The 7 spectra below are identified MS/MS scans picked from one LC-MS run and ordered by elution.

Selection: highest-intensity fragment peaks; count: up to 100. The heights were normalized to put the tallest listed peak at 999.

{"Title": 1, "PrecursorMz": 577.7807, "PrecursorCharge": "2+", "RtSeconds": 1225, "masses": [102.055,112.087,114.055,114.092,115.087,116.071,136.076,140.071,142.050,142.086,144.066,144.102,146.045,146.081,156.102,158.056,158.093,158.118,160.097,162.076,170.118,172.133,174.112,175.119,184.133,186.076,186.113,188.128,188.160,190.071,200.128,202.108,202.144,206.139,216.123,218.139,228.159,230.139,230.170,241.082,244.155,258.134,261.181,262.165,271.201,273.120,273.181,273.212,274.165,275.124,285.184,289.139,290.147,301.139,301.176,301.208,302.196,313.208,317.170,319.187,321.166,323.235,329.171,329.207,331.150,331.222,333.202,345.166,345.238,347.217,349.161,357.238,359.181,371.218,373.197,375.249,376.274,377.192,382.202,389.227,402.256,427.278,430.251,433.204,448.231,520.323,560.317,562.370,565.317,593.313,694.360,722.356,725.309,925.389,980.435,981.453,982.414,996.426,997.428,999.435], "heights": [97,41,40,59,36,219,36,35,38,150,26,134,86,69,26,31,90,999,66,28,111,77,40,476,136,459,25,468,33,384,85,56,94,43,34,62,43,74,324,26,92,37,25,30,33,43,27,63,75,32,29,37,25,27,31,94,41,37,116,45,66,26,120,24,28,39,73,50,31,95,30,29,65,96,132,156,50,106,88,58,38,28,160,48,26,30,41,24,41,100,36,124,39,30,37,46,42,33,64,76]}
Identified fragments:
y1 175.119
y2 290.147
y3 433.204
y5 725.309
b1 301.208
b2 430.251
b3 593.313
b4 722.356
b6 980.435
y1-17 158.093
y2-17 273.120
a1 273.212
a2 402.256
a3 565.317
a4 694.360
imm(E) 102.055
imm(R-17) 112.087
imm(Y) 136.076
whole tag 230.170
Candidate sequences:
1. [+229.1629]-AEYEE[+14.0157]DR - strong, 90%
Chemical formula: C46[13C]4H76N11[15N]O19; Calculated mass: 1153.5454 Da; Intensity explained: 22%; Cleavages seen: 6 of 6; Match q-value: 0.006; Measured neutral mass: 1153.547 Da

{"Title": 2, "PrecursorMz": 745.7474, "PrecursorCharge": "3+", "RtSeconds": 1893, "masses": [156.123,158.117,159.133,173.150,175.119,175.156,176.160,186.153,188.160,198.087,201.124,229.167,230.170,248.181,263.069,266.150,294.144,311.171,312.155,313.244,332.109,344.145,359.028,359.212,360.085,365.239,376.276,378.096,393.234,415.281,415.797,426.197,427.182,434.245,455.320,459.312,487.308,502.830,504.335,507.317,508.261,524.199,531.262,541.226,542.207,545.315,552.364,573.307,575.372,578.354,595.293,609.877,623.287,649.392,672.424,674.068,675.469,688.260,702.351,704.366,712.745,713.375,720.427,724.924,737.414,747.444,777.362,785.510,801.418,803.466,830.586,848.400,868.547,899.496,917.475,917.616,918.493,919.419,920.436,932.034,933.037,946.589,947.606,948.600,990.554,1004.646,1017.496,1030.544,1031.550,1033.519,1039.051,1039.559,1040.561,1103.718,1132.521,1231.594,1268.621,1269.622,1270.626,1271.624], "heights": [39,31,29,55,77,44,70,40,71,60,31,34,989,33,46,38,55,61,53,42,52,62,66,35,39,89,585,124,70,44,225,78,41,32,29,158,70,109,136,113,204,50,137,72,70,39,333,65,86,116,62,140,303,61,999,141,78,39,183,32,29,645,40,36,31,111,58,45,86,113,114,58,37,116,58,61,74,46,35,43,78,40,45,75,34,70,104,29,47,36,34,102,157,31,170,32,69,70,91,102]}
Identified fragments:
y1 376.276
y3 830.586
y3^2 415.797
y4 917.616
y4^2 459.312
y5 1004.646
y5^2 502.830
y6 1103.718
y6^2 552.364
y7^2 609.877
b2 573.307
b3 702.351
b4 801.418
b6 1017.496
b7 1132.521
b8 1231.594
a2 545.315
int TDD 332.109
whole tag 230.170
Candidate sequences:
1. [+229.1629]-DK[+100.0160]EVTDDVSSPK[+229.1629]K[+229.1629] - strong, 90%
Chemical formula: C88[13C]12H166N19[15N]3O34; Calculated mass: 2234.2250 Da; Intensity explained: 34%; Cleavages seen: 9 of 12; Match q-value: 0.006; Measured neutral mass: 2234.220 Da

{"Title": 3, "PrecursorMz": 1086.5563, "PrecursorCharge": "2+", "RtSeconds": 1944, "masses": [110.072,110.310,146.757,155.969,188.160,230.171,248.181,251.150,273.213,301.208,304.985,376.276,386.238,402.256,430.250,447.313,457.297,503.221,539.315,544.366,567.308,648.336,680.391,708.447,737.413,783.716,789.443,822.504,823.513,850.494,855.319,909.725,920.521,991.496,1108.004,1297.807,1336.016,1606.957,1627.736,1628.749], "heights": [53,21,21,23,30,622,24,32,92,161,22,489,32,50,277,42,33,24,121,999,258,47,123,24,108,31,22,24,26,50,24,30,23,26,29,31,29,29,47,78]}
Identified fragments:
y1 376.276
y2 447.313
y3 544.366
b1 301.208
b2 430.250
b3 567.308
b4 680.391
b5 737.413
b6 850.494
a1 273.213
a2 402.256
a3 539.315
a6 822.504
int HL 251.150
imm(H) 110.072
whole tag 230.171
a6+i 823.513
Candidate sequences:
1. [+229.1629]-AEHLGLSGADSDEDPAK[+229.1629] picked at isotope +2 - very strong, 99%
Chemical formula: C86[13C]8H150N22[15N]2O34; Calculated mass: 2169.0955 Da; Intensity explained: 83%; Cleavages seen: 9 of 16; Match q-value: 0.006; Measured neutral mass: 2171.098 Da (M+2 peak)

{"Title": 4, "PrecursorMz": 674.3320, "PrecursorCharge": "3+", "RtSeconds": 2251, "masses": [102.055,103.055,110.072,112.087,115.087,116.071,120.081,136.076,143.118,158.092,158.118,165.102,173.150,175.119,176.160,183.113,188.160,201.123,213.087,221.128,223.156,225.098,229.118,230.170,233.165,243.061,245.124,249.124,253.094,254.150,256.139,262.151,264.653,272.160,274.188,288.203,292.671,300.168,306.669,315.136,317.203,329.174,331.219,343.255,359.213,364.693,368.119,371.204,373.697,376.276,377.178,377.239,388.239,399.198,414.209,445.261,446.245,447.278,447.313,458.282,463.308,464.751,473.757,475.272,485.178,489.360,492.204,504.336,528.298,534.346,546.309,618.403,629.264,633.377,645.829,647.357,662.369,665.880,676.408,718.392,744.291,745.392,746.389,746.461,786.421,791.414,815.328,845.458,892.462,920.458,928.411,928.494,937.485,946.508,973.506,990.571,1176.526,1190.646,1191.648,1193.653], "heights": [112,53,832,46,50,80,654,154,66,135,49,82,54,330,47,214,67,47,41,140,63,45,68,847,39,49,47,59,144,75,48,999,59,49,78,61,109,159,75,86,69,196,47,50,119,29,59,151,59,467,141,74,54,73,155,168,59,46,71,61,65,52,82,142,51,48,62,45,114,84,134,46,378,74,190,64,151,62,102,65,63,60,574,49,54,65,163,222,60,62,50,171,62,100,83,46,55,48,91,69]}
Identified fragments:
y1 175.119
y2 262.151
y3 377.178
y4 492.204
y5 629.264
y5^2 315.136
y6 744.291
y7 815.328
y8 928.411
y10 1176.526
b1 317.203
b2 445.261
b3 546.309
b5 746.389
b6 845.458
b7 946.508
y1-17 158.092
y2-17 245.124
b3-18 528.298
b7-18 928.494
a5 718.392
int VT-18 183.113
int VT 201.123
int TF-28 221.128
int N[+0.9840]H-28 225.098
int TF 249.124
int N[+0.9840]H 253.094
int AVT-18 254.150
int AVT 272.160
int N[+0.9840]HD 368.119
imm(E) 102.055
imm(H) 110.072
imm(R-17) 112.087
imm(F) 120.081
whole tag 230.170
Candidate sequences:
1. [+229.1629]-SQTEAVTFLAN[+0.9840]HDDSR - very strong, 99%
Chemical formula: C82[13C]4H134N23[15N]O32; Calculated mass: 2019.9701 Da; Intensity explained: 59%; Cleavages seen: 14 of 15; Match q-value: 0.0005; Measured neutral mass: 2019.974 Da

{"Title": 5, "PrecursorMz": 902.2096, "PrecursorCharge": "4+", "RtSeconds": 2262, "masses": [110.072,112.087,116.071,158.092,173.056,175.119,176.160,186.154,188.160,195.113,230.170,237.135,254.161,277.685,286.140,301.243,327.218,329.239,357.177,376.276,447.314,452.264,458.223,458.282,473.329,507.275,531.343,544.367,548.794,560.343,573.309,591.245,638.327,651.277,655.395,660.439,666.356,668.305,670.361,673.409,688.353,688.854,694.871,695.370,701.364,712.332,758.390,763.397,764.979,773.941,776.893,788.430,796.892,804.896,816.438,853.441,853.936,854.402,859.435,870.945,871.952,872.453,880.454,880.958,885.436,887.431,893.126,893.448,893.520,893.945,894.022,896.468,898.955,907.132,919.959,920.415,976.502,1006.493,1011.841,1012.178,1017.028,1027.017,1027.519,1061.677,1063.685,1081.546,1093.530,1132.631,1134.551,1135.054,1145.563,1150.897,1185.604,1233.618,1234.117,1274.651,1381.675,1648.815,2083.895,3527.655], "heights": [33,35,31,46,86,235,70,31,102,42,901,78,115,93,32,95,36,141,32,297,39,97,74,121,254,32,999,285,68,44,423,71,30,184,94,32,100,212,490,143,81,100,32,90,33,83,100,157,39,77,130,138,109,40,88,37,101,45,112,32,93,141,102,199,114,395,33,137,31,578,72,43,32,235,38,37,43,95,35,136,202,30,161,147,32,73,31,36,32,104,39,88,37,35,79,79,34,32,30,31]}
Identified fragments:
y1 175.119
y5 638.327
y7 854.402
y9^2 670.361
y11^2 763.397
y17^2 1027.519
y21^2 1233.618
y23^3 907.132
y26^3 1011.841
b1 329.239
b2 458.282
b3 573.309
b4 701.364
b5 758.390
b6 887.431
b12^2 776.893
b16^2 919.959
b17^2 976.502
y1-17 158.092
a1 301.243
a6 859.435
int LDAG 357.177
int PRPSLD 666.356
imm(R-17) 112.087
whole tag 230.170
y21^2+i 1234.117
Candidate sequences:
1. [+229.1629]-VEDQGEPRPSLDAGSAIEAN[+0.9840]K[+229.1629]QSEYTQAR - strong, 95%
Chemical formula: C146[13C]8H247N41[15N]2O56; Calculated mass: 3604.8011 Da; Intensity explained: 36%; Cleavages seen: 15 of 28; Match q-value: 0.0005; Measured neutral mass: 3604.809 Da

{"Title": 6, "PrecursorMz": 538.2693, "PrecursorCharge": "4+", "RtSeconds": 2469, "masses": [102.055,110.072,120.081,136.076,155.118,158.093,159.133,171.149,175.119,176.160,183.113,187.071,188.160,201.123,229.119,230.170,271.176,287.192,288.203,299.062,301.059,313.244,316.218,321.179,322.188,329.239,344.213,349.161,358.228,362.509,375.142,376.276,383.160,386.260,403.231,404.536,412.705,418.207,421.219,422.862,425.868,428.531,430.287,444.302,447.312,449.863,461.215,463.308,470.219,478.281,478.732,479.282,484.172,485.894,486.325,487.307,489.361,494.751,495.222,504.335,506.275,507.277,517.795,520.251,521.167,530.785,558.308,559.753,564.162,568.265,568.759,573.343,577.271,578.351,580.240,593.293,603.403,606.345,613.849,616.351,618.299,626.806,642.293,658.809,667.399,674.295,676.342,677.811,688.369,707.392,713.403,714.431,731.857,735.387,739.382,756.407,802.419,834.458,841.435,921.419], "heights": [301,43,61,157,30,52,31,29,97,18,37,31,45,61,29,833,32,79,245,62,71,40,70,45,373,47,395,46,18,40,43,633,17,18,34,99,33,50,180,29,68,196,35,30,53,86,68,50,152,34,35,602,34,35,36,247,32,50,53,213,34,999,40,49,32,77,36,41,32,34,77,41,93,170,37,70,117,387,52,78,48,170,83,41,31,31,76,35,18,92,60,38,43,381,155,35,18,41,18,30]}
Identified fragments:
y1 376.276
y2 504.335
y3 603.403
y5 841.435
y5^2 421.219
y6^2 478.732
y9^2 658.809
b1 287.192
b2 344.213
b3 507.277
b4 606.345
b5 735.387
b6 834.458
y2-18 486.325
y2-17 487.307
y5-17^2 412.705
y6-17^2 470.219
y9-64^2 626.806
a2 316.218
a3 479.282
a4 578.351
a5 707.392
int DA 187.071
int VE-28 201.123
int VE 229.119
imm(E) 102.055
imm(Y) 136.076
whole tag 230.170
Candidate sequences:
1. [+229.1629]-GGYVEVVNM[+15.9949]DAEVQK[+229.1629] with a calcium ion in place of two protons (+37.947 Da) (unlocalised) - strong, 90%
Measured neutral mass: 2149.048 Da

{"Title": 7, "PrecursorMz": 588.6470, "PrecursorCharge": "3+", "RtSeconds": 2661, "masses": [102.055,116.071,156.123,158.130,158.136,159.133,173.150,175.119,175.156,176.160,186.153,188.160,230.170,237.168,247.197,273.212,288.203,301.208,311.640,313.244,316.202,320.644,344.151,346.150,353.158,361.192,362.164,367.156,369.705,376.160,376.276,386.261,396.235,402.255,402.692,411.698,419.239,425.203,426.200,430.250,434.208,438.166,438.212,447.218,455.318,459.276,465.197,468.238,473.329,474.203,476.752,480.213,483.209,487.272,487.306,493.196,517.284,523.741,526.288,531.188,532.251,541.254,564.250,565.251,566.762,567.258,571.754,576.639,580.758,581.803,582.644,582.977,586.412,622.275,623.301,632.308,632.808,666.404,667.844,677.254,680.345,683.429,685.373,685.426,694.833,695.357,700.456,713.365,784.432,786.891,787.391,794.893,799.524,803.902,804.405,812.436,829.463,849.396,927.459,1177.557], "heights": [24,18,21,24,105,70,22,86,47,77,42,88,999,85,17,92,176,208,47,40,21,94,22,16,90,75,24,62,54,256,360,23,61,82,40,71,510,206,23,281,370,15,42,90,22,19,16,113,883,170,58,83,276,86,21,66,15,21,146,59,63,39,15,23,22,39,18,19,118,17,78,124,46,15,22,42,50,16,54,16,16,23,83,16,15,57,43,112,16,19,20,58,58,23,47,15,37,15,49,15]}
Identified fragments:
y1 376.276
y2 473.329
y2^2 237.168
y3 586.412
y4 700.456
y5 799.524
y6^2 476.752
y7^2 526.288
y10^2 667.844
b1 301.208
b2 430.250
b3 487.272
b5 713.365
b6 812.436
y2-18 455.318
y4-17 683.429
y6-17^2 468.238
y7-18^2 517.284
y8-18^2 581.803
b5-18 695.357
a1 273.212
a2 402.255
a3 459.276
a5 685.373
prec-18^3 582.644
prec-17^3 582.977
imm(E) 102.055
whole tag 230.170
Candidate sequences:
1. [+229.1629]-AEGPEVDVNLPK[+229.1629] + a calcium ion in place of two protons (+37.947 Da) (site open) - strong, 90%
Measured neutral mass: 1762.919 Da

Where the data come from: Sample from Mus musculus. Recorded for this sample: strain: C57BL/6 background; material: tibialis anterior muscle; health: mixed: healthy and Duchenne muscular dystrophy models; time: 80 weeks of age; multiplexed genotypes: wild type, mdx, mdx52 (3 mice each); fraction: IEF fraction 25. Digestion enzyme: trypsin. Instrument: Q Exactive, HCD.